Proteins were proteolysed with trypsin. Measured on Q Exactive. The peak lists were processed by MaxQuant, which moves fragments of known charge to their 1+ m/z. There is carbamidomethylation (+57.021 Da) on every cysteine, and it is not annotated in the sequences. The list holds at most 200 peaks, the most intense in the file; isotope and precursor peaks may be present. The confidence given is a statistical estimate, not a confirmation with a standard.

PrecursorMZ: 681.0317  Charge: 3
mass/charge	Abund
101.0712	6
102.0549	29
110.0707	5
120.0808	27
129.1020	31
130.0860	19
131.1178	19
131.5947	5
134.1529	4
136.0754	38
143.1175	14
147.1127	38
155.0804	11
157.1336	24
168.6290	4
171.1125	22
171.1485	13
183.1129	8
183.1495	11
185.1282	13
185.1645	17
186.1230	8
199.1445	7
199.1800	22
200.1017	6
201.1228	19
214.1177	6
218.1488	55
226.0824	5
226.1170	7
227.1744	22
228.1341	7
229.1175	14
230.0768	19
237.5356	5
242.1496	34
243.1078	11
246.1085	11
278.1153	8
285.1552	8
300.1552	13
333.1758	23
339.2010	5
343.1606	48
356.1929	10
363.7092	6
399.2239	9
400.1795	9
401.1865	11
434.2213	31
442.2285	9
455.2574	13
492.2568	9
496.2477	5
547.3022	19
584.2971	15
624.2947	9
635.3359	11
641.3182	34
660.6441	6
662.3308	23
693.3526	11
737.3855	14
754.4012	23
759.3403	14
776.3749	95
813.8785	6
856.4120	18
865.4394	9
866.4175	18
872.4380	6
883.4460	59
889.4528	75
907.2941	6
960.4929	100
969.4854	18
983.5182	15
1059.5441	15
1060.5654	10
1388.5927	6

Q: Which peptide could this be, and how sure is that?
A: IQNVEGIEVVAINDLTDAK
Assignment confidence: 0.99

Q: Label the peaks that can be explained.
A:
101.07: imm Q
102.05: imm E
129.10: y1-H2O+
130.09: y1-NH3+
143.12: internal-GI-CO
147.11: y1+
157.13: internal-AI-CO
171.11: internal-GI
171.15: internal-VV-CO
185.13: internal-AI
186.12: internal-NV-CO
199.14: internal-VV
201.12: y2-NH3+
214.12: internal-NV
218.15: y2+
228.13: internal-IN
229.12: internal-VE
230.08: internal-ND
242.15: b2+
243.11: internal-QN
300.16: internal-EGI
333.18: y3+
343.16: internal-NVE
356.19: b3+
399.22: internal-VEGI
400.18: internal-NVEG
434.22: y4+
455.26: b4+
547.30: y5+
584.30: b5+
624.29: b6-NH3+
635.34: y12-H2O++
641.32: b6+
662.33: y6+
737.39: b7-NH3+
754.40: b7+
759.34: y7-NH3+
776.37: y7+
865.44: b8-H2O+
866.42: b8-NH3+
872.44: y8-NH3+
883.45: b8+
889.45: y8+
960.49: y9+
1059.54: y10+

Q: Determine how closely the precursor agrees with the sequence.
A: Against the calculated m/z of 681.0319, the error is -0.3 ppm.

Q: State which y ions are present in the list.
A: y1, y2, y3, y4, y5, y6, y7, y8, y9 and y10.